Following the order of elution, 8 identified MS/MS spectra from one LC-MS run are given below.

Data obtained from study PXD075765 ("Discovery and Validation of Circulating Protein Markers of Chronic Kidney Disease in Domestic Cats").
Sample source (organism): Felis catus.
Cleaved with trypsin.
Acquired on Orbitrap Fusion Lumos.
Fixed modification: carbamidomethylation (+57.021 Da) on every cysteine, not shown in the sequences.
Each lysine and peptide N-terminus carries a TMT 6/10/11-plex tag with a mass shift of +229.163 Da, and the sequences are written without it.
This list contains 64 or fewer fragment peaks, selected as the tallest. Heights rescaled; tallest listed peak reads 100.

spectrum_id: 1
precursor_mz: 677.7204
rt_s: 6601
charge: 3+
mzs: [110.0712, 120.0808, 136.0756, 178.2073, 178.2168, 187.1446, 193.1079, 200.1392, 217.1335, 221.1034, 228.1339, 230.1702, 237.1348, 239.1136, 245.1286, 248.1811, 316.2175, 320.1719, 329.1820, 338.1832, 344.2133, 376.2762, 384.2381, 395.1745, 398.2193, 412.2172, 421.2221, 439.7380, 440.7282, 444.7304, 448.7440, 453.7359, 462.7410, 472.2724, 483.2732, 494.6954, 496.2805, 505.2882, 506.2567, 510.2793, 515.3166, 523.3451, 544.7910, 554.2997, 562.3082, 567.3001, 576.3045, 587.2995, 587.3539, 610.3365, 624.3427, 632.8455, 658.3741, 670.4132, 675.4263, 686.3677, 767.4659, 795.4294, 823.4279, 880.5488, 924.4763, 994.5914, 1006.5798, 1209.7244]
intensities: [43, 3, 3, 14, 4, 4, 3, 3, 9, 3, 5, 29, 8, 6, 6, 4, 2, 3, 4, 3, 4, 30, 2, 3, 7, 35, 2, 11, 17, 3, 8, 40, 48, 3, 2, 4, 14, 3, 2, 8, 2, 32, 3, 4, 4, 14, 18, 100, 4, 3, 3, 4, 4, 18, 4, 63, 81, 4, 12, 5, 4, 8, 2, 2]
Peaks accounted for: y1+ (376.2762), y2+ (523.3451), y3+ (670.4132), y4+ (767.4659), y4++ (384.2381), y5+ (880.5488), y6+ (994.5914), b1+ (344.2133), b2+ (472.2724), b3+ (587.2995), b4+ (686.3677), b5+ (823.4279), b5++ (412.2172), b6+ (924.4763), b6++ (462.7410), b8++ (576.3045), b9++ (632.8455), b6-H2O++ (453.7359), b7-H2O++ (510.2793), b8-H2O++ (567.3001), a1+ (316.2175), a4+ (658.3741), a5+ (795.4294), int. IN-CO (200.1392), int. PF-CO (217.1335), int. HT-H2O (221.1034), int. IN (228.1339), int. VH (237.1348), int. HT (239.1136), int. PF (245.1286), int. VHT-H2O (320.1719), int. TIN (329.1820), int. VHT (338.1832), immonium H (110.0712), immonium F (120.0808), whole tag (230.1702)
Candidates, best first: {"NQDVHTINLPFFK": 0.99}

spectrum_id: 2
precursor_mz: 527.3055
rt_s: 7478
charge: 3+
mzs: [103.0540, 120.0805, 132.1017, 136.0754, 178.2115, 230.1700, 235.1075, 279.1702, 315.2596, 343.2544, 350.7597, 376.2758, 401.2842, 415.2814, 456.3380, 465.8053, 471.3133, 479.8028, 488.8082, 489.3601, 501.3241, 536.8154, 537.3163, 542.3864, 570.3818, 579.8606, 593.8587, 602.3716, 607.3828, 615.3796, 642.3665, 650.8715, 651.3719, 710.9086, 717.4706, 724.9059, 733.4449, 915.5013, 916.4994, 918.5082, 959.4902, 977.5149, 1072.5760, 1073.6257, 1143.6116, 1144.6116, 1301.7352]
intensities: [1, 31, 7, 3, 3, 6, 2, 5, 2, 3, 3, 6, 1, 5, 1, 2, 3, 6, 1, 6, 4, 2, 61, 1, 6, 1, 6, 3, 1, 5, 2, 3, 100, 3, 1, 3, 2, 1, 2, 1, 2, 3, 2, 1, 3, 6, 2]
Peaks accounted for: y1+ (132.1017), y2+ (279.1702), b1+ (343.2544), b2++ (350.7597), b3++ (415.2814), b4++ (479.8028), b5+ (1073.6257), b5++ (537.3163), b6++ (593.8587), b7+ (1301.7352), b7++ (651.3719), b8++ (724.9059), b7-H2O++ (642.3665), a1+ (315.2596), immonium F (120.0805), whole tag (230.1700)
Candidates, best first: {"LKEEDLDFL": 0.99}
Likely interfering peptide: IAGVYEDLLK, charge 3, m/z 526.99; its peaks: y1+ (376.2758), b3+ (471.3133), y2+ (489.3601), b4+ (570.3818), y4+ (717.4706), b5+ (733.4449), b7+ (977.5149)

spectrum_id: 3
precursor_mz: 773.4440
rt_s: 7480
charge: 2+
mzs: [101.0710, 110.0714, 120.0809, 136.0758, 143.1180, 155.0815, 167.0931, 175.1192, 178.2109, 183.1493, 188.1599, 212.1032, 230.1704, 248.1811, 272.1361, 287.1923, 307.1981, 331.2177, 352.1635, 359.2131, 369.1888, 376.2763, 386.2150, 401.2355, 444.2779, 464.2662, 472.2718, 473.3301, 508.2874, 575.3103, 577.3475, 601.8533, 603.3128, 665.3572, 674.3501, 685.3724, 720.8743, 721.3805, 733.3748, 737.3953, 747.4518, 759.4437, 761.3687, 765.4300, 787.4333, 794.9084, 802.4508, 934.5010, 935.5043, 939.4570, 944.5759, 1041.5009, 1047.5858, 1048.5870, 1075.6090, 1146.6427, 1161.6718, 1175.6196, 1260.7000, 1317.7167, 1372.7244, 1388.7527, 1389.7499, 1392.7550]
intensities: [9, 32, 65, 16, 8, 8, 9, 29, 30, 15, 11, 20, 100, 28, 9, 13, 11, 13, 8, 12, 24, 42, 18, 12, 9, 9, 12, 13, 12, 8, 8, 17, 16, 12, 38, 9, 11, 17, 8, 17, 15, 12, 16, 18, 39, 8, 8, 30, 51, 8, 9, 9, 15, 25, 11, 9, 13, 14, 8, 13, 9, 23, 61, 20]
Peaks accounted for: y1+ (175.1192), y3+ (386.2150), b1+ (287.1923), b2+ (401.2355), b3+ (472.2718), b4+ (603.3128), b5+ (674.3501), b6+ (787.4333), b7+ (934.5010), b8+ (1047.5858), y2-NH3+ (272.1361), y3-NH3+ (369.1888), a3+ (444.2779), a6+ (759.4437), immonium F (120.0809), whole tag (230.1704)
Candidates, best first: {"GNAMALFILPNR": 0.99}

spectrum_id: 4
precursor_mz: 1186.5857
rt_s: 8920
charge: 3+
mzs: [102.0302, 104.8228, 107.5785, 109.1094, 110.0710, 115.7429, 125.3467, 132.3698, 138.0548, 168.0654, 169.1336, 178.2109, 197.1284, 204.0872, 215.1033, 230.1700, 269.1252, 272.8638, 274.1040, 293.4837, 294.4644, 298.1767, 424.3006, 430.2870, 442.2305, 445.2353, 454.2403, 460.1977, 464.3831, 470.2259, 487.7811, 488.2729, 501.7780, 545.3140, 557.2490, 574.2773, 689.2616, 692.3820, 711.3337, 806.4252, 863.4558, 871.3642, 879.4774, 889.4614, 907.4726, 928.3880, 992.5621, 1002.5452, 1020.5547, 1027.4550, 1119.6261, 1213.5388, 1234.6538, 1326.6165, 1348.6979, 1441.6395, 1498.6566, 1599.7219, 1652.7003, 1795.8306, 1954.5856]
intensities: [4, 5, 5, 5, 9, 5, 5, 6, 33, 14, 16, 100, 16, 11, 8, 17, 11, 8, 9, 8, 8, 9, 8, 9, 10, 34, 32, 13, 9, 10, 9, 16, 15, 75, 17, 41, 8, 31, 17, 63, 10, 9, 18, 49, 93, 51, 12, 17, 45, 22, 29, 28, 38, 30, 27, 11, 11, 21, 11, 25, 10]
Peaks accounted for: y5+ (574.2773), y6+ (711.3337), y7+ (871.3642), y8+ (928.3880), y9+ (1027.4550), y10+ (1213.5388), y11+ (1326.6165), y12+ (1441.6395), y13+ (1498.6566), y14+ (1599.7219), y16+ (1795.8306), b2+ (430.2870), b3+ (545.3140), b4+ (692.3820), b5+ (806.4252), b6+ (907.4726), b7+ (1020.5547), b8+ (1119.6261), b9+ (1234.6538), b10+ (1348.6979), y4-NH3+ (460.1977), y5-NH3+ (557.2490), b6-H2O+ (889.4614), b7-H2O+ (1002.5452), a6+ (879.4774), a7+ (992.5621), int. PV-CO (169.1336), int. PV (197.1284), int. VD (215.1033), int. PNG (269.1252), int. TGD (274.1040), int. PVT (298.1767), int. LVDN (442.2305), int. PVTGD (470.2259), immonium H (110.0710), whole tag (230.1700)
Candidates, best first: {"SLDFNTLVDNISVDPVTGDLWVGCHPNGMR": 0.99}

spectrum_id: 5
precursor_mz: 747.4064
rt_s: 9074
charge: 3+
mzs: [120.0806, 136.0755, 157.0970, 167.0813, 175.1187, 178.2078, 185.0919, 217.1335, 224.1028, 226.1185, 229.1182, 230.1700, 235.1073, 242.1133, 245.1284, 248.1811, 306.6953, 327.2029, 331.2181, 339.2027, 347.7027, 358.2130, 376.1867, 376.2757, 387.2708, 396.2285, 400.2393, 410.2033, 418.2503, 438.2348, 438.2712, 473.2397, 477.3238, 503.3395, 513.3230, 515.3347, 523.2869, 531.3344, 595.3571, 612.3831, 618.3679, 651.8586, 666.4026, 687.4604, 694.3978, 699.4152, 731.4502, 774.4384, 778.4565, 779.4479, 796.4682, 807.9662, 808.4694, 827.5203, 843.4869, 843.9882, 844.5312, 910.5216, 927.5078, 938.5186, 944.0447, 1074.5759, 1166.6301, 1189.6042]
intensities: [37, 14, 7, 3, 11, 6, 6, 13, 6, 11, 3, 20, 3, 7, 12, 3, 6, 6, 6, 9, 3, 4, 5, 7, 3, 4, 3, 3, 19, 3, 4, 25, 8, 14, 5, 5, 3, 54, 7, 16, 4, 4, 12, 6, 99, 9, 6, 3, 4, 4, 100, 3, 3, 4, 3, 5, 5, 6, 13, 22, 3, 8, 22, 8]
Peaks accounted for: y1+ (175.1187), y3+ (387.2708), y4+ (515.3347), y5+ (612.3831), y5++ (306.6953), y6+ (699.4152), y7+ (796.4682), y8+ (927.5078), y9+ (1074.5759), y10+ (1189.6042), b1+ (331.2181), b2+ (418.2503), b3+ (531.3344), b4+ (694.3978), b6+ (938.5186), b8+ (1166.6301), y5-NH3+ (595.3571), y7-H2O+ (778.4565), y7-NH3+ (779.4479), b2-H2O+ (400.2393), b3-H2O+ (513.3230), a3+ (503.3395), a4+ (666.4026), a6+ (910.5216), int. PS-CO (157.0970), int. PS-H2O (167.0813), int. PS (185.0919), int. PF-CO (217.1335), int. PQ (226.1185), int. LD (229.1182), int. PF (245.1284), int. PQL (339.2027), int. PFL (358.2130), int. FLD (376.1867), int. PSPQ (410.2033), int. PQLV (438.2712), int. PFLD (473.2397), int. PSPQL (523.2869), immonium F (120.0806), immonium Y (136.0755), whole tag (230.1700)
Candidates, best first: {"TSIYPFLDFMPSPQLVR": 0.99}

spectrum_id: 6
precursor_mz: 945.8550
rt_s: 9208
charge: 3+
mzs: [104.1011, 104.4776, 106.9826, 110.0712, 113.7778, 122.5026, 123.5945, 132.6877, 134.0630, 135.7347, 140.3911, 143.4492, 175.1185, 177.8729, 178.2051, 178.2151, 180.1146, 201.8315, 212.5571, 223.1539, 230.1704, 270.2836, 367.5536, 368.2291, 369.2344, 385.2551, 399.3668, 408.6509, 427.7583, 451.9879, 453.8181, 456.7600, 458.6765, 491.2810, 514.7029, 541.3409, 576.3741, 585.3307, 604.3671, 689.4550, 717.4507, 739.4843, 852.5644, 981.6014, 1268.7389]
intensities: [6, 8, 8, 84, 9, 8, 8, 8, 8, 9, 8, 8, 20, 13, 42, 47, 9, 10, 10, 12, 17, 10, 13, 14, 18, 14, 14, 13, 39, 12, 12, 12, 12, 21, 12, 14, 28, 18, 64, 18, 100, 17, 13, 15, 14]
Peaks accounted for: y1+ (175.1185), y3+ (385.2551), y7+ (739.4843), y8+ (852.5644), y9+ (981.6014), b3+ (491.2810), b4+ (604.3671), b5+ (717.4507), b6++ (427.7583), b9++ (585.3307), y3-NH3+ (368.2291), a4+ (576.3741), a5+ (689.4550), immonium H (110.0712), whole tag (230.1704)
Candidates, best first: {"FGGILHLSDLDGDGLDEILVAAPLR": 0.90}

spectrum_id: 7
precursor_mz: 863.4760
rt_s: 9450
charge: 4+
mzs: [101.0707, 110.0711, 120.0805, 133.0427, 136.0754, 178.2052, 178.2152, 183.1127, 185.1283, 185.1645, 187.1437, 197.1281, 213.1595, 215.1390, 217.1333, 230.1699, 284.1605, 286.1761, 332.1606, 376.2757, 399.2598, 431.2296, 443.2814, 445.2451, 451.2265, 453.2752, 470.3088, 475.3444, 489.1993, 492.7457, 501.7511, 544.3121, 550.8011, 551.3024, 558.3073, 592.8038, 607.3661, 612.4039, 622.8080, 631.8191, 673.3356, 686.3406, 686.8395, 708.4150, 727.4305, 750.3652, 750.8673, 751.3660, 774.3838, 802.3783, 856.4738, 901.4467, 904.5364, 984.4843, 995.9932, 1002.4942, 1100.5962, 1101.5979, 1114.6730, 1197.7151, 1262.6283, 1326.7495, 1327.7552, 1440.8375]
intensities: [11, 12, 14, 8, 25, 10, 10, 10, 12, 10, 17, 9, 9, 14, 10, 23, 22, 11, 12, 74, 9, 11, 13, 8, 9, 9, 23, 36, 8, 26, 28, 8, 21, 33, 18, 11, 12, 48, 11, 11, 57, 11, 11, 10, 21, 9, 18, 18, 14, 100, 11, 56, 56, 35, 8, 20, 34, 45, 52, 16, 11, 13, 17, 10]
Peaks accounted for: y4+ (470.3088), y5+ (607.3661), y6+ (708.4150), y8+ (904.5364), y10+ (1114.6730), b3+ (443.2814), b4+ (558.3073), b5+ (673.3356), b6+ (802.3783), b7+ (901.4467), b8+ (1002.4942), y11-CH4SO+ (1197.7151), y12-CH4SO+ (1326.7495), b8-H2O+ (984.4843), a6+ (774.3838), int. TIA (286.1761), int. ITIA (399.2598), immonium H (110.0711), immonium Y (136.0754), whole tag (230.1699), y12-CH4SO+ iso1 (1327.7552)
Candidates, best first: {"GGVDDEVTLSAYITIALLEM(+15.99)PLPVTHPVVR": 0.90}

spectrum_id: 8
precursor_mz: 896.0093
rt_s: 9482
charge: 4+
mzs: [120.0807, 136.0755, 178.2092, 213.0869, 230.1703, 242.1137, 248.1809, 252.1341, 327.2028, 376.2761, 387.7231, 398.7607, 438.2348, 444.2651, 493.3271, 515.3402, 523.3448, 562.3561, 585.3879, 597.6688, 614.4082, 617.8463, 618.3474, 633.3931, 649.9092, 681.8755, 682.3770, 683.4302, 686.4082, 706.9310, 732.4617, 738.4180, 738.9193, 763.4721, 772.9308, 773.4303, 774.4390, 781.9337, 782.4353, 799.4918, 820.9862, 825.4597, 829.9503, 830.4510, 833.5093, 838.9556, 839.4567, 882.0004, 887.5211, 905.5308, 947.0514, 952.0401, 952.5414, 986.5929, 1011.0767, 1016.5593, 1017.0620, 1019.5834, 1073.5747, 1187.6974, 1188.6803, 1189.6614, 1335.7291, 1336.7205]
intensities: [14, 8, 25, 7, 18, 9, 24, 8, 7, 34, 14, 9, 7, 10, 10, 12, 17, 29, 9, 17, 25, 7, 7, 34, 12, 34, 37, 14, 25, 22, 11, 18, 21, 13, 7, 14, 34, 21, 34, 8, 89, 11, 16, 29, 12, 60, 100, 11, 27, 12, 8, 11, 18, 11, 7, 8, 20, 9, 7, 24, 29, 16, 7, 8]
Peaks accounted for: y1+ (376.2761), y2+ (523.3448), y3+ (686.4082), y4+ (799.4918), y6+ (1073.5747), b5++ (493.3271), b7++ (585.3879), b8++ (649.9092), b9++ (706.9310), b10++ (763.4721), b11++ (820.9862), b15++ (1019.5834), b15-NH3++ (1011.0767), immonium F (120.0807), immonium Y (136.0755), whole tag (230.1703)
Candidates, best first: {"GLIKDALENIDPATQIMILNCIYFK": 0.99}
Likely interfering peptide: ATLVCLVSDFYPSGLTVAWK, charge 3, m/z 895.83; its peaks: b3+ (515.3402), y2+ (562.3561), b4+ (614.4082), y3+ (633.3931), y4+ (732.4617), b5+ (774.4390), y5+ (833.5093), b6+ (887.5211), b7+ (986.5929), y9+ (1187.6974)